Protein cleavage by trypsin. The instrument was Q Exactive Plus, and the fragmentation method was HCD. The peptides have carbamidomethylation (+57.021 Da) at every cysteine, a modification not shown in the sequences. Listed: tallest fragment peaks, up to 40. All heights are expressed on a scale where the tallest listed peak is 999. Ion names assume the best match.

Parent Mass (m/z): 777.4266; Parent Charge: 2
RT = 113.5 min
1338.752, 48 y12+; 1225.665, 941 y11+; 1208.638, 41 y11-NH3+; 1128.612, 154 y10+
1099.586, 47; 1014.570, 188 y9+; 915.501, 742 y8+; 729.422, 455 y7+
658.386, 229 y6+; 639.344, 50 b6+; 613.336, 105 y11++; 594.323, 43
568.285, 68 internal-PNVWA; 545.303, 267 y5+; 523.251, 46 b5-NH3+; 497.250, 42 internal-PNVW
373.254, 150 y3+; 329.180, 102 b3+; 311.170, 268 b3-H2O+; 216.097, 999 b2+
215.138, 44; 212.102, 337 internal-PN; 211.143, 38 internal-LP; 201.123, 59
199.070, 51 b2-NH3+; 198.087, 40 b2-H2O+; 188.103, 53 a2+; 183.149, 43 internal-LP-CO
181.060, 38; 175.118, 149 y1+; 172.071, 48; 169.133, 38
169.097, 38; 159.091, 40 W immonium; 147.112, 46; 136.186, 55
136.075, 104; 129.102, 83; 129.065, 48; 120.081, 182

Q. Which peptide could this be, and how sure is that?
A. TNLPNVWAIGDVVR
Reliability: 99%

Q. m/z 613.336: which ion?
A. The peak at m/z 613.336 is assigned to y11++, which represents the last 11 residues (PNVWAIGDVVR), charge 2+.

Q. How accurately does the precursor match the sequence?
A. Expected m/z 777.4254; deviation +1.6 ppm.